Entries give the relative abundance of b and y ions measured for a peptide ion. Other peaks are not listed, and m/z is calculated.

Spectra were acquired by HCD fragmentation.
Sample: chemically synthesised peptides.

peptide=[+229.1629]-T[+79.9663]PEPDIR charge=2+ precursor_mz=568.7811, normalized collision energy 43
x:175.119; i:0.280; ion:y1
x:288.203; i:1.000; ion:y2
x:411.184; i:0.070; ion:b1
x:500.283; i:0.090; ion:y4
x:629.325; i:0.010; ion:y5
x:637.280; i:0.010; ion:b3
x:726.378; i:0.070; ion:y6

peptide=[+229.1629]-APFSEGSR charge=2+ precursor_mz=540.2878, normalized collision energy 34
x:175.119; i:0.430; ion:y1
x:301.207; i:0.930; ion:b1
x:319.172; i:0.500; ion:y3
x:390.188; i:0.070; ion:y7++
x:448.215; i:0.040; ion:y4
x:535.247; i:0.060; ion:y5
x:545.328; i:0.160; ion:b3
x:632.361; i:0.130; ion:b4
x:761.403; i:0.350; ion:b5
x:779.368; i:1.000; ion:y7
x:818.425; i:0.140; ion:b6
x:905.457; i:0.140; ion:b7

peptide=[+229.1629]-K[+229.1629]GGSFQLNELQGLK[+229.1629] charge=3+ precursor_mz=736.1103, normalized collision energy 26
x:294.218; i:0.020; ion:b1++
x:337.724; i:0.060; ion:y4++
x:376.276; i:0.440; ion:y1
x:394.266; i:0.050; ion:y5++
x:394.755; i:0.040; ion:b4++
x:468.289; i:0.070; ion:b5++
x:489.360; i:0.170; ion:y2
x:515.808; i:0.030; ion:y7++
x:532.319; i:0.470; ion:b6++
x:546.381; i:0.900; ion:y3
x:572.350; i:0.030; ion:y8++
x:587.428; i:0.020; ion:b1
x:588.861; i:0.550; ion:b7++
x:636.380; i:0.010; ion:y9++
x:645.882; i:0.440; ion:b8++
x:674.440; i:0.510; ion:y4
x:709.914; i:0.090; ion:y10++
x:710.403; i:1.000; ion:b9++
x:766.945; i:0.620; ion:b10++
x:787.524; i:0.180; ion:y5
x:830.975; i:0.430; ion:b11++
x:859.486; i:0.100; ion:b12++
x:916.028; i:0.100; ion:b13++
x:916.567; i:0.120; ion:y6
x:935.571; i:0.010; ion:b5
x:1030.609; i:0.060; ion:y7
x:1063.630; i:0.010; ion:b6

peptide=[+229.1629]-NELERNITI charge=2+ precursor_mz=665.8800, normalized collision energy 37
x:132.102; i:0.100; ion:y1
x:233.150; i:0.500; ion:y2
x:344.213; i:0.340; ion:b1
x:436.245; i:0.830; ion:b5++
x:473.256; i:0.790; ion:b2
x:493.267; i:0.900; ion:b6++
x:549.809; i:0.470; ion:b7++
x:586.340; i:1.000; ion:b3
x:600.333; i:0.530; ion:b8++
x:616.378; i:0.400; ion:y5
x:715.382; i:0.770; ion:b4
x:745.420; i:0.180; ion:y6
x:858.504; i:0.380; ion:y7
x:871.484; i:0.050; ion:b5
x:985.526; i:0.050; ion:b6
x:987.547; i:0.200; ion:y8

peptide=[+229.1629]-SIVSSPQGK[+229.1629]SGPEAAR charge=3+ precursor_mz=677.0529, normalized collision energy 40
x:175.119; i:0.712; ion:y1
x:246.156; i:0.076; ion:y2
x:317.202; i:1.000; ion:b1
x:430.286; i:0.697; ion:b2
x:446.236; i:0.015; ion:y4
x:522.804; i:0.015; ion:y8++
x:529.355; i:0.500; ion:b3
x:543.289; i:0.136; ion:y5
x:551.314; i:0.121; ion:y9++
x:600.310; i:0.197; ion:y6
x:616.387; i:0.485; ion:b4
x:663.870; i:0.364; ion:y11++
x:671.908; i:0.121; ion:b9++
x:687.342; i:0.227; ion:y7
x:703.419; i:0.485; ion:b5
x:707.386; i:0.151; ion:y12++
x:715.424; i:0.091; ion:b10++
x:743.935; i:0.167; ion:b11++
x:750.902; i:0.212; ion:y13++
x:800.436; i:0.197; ion:y14++
x:856.978; i:0.258; ion:y15++
x:892.501; i:0.091; ion:b14++
x:928.020; i:0.182; ion:b15++
x:928.530; i:0.258; ion:b7
x:985.552; i:0.045; ion:b8
x:1044.600; i:0.045; ion:y8
x:1101.621; i:0.136; ion:y9
x:1229.680; i:0.061; ion:y10
x:1326.733; i:0.273; ion:y11
x:1413.765; i:0.076; ion:y12
x:1500.797; i:0.136; ion:y13
x:1599.865; i:0.045; ion:y14

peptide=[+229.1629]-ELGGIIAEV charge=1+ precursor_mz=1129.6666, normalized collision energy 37
x:359.213; i:0.610; ion:b1
x:472.297; i:0.230; ion:b2
x:529.318; i:0.250; ion:b3
x:586.340; i:1.000; ion:b4
x:699.424; i:0.580; ion:b5
x:812.508; i:0.250; ion:b6
x:883.545; i:0.120; ion:b7
x:1012.588; i:0.050; ion:b8

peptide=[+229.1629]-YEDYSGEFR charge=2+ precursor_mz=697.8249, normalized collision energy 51
x:175.119; i:0.910; ion:y1
x:322.187; i:0.550; ion:y2
x:393.234; i:0.320; ion:b1
x:451.230; i:0.010; ion:y3
x:508.251; i:0.050; ion:y4
x:522.276; i:0.310; ion:b2
x:595.283; i:0.040; ion:y5
x:637.303; i:1.000; ion:b3
x:758.347; i:0.100; ion:y6
x:800.366; i:0.080; ion:b4
x:887.398; i:0.040; ion:b5
x:944.420; i:0.020; ion:b6

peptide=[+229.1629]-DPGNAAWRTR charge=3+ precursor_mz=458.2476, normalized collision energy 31
x:175.119; i:0.090; ion:y1
x:276.167; i:0.030; ion:y2
x:309.677; i:0.020; ion:y4++
x:345.197; i:0.460; ion:b1
x:380.714; i:0.020; ion:y6++
x:432.268; i:0.010; ion:y3
x:442.250; i:0.010; ion:b2
x:499.271; i:0.070; ion:b3
x:514.773; i:1.000; ion:y9++
x:549.288; i:0.030; ion:b8++
x:599.812; i:0.030; ion:b9++
x:613.314; i:0.130; ion:b4
x:618.347; i:0.020; ion:y4
x:684.351; i:0.060; ion:b5
x:689.384; i:0.020; ion:y5
x:755.389; i:0.030; ion:b6

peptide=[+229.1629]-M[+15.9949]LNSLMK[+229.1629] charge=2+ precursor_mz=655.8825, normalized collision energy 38
x:376.276; i:1.000; ion:y1
x:377.206; i:0.340; ion:b1
x:490.290; i:0.050; ion:b2
x:507.316; i:0.700; ion:y2
x:604.333; i:0.060; ion:b3
x:620.400; i:0.320; ion:y3
x:691.365; i:0.050; ion:b4
x:707.432; i:0.330; ion:y4
x:804.449; i:0.120; ion:b5
x:821.475; i:0.360; ion:y5
x:934.559; i:0.300; ion:y6

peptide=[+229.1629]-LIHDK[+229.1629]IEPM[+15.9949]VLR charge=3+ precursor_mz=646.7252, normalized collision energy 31
x:175.119; i:0.490; ion:y1
x:288.203; i:0.050; ion:y2
x:343.254; i:0.340; ion:b1
x:387.271; i:0.020; ion:y3
x:456.338; i:0.240; ion:b2
x:533.345; i:0.190; ion:b5++
x:589.887; i:0.210; ion:b6++
x:593.397; i:0.070; ion:b3
x:615.876; i:0.640; ion:y8++
x:631.360; i:0.330; ion:y5
x:654.408; i:1.000; ion:b7++
x:673.389; i:0.120; ion:y9++
x:702.934; i:0.020; ion:b8++
x:708.424; i:0.680; ion:b4
x:741.919; i:0.160; ion:y10++
x:760.402; i:0.050; ion:y6
x:776.452; i:0.130; ion:b9++
x:798.461; i:0.230; ion:y11++
x:825.986; i:0.130; ion:b10++
x:873.486; i:0.070; ion:y7
x:882.528; i:0.240; ion:b11++
x:1307.809; i:0.030; ion:b7

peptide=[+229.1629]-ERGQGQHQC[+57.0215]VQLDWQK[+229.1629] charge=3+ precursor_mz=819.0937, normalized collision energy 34
x:359.213; i:0.083; ion:b1
x:376.276; i:0.583; ion:y1
x:443.241; i:0.167; ion:b6++
x:504.334; i:0.417; ion:y2
x:511.770; i:0.417; ion:b7++
x:575.799; i:0.750; ion:b8++
x:655.815; i:0.583; ion:b9++
x:690.414; i:1.000; ion:y3
x:705.349; i:0.333; ion:b10++
x:769.378; i:0.917; ion:b11++
x:785.904; i:0.083; ion:y10++
x:805.441; i:0.667; ion:y4
x:825.920; i:0.167; ion:b12++
x:883.434; i:0.833; ion:b13++
x:885.474; i:0.250; ion:b6
x:918.525; i:0.417; ion:y5
x:1022.533; i:0.167; ion:b7
x:1040.503; i:0.083; ion:b15++
x:1046.583; i:0.333; ion:y6
x:1145.652; i:0.083; ion:y7
x:1150.591; i:0.333; ion:b8
x:1305.682; i:0.083; ion:y8

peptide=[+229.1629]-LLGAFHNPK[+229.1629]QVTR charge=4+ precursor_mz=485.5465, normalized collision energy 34
x:175.119; i:0.050; ion:y1
x:276.167; i:0.010; ion:y2
x:319.873; i:0.020; ion:y6+++
x:343.254; i:0.040; ion:b1
x:375.235; i:0.010; ion:y3
x:403.574; i:0.130; ion:y8+++
x:430.779; i:0.030; ion:y5++
x:434.766; i:0.140; ion:b6++
x:452.596; i:0.020; ion:y9+++
x:456.338; i:0.030; ion:b2
x:479.306; i:1.000; ion:y6++
x:491.787; i:0.190; ion:b7++
x:503.294; i:0.040; ion:y4
x:513.360; i:0.110; ion:b3
x:522.317; i:0.020; ion:b10+++
x:532.977; i:0.010; ion:y12+++
x:536.327; i:0.530; ion:y7++
x:555.340; i:0.010; ion:b11+++
x:584.397; i:0.280; ion:b4
x:604.857; i:0.160; ion:y8++
x:678.391; i:0.020; ion:y9++
x:731.465; i:0.230; ion:b5
x:742.420; i:0.010; ion:y11++